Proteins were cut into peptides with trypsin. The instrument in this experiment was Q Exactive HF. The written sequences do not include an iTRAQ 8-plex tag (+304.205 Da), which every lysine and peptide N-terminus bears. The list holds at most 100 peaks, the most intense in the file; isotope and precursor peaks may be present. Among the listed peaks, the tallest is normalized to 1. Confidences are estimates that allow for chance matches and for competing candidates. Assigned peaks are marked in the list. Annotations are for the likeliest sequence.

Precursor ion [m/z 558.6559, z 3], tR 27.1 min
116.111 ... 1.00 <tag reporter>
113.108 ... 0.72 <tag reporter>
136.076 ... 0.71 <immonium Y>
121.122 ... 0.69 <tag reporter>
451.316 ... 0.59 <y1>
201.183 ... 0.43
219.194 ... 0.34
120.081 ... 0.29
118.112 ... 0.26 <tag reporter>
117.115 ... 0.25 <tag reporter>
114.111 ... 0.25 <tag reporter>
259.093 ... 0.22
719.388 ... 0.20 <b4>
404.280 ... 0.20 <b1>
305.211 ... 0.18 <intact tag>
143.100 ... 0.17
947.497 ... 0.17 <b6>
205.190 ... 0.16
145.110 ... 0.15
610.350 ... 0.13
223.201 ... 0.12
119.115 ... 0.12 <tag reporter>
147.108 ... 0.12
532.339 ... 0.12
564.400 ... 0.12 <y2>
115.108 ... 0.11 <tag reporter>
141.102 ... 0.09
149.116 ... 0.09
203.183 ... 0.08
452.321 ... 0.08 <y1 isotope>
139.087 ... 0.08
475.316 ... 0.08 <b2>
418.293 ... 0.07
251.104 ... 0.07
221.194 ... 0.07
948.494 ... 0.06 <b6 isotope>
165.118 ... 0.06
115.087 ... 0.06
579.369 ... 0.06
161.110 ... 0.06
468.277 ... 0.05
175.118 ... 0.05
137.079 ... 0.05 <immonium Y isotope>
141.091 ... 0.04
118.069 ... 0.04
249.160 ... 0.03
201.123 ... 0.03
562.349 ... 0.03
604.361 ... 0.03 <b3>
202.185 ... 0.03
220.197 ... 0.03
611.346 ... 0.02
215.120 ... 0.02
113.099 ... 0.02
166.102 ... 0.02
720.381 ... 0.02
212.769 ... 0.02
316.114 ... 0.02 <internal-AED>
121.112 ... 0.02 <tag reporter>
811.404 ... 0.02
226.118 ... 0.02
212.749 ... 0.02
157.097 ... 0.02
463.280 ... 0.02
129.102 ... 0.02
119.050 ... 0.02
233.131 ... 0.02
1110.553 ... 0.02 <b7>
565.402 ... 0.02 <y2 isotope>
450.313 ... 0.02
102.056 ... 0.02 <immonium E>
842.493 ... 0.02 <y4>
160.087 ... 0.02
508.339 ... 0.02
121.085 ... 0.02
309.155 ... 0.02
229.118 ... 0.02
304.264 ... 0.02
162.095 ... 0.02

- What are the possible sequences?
  VAEDIDYLK, almost certain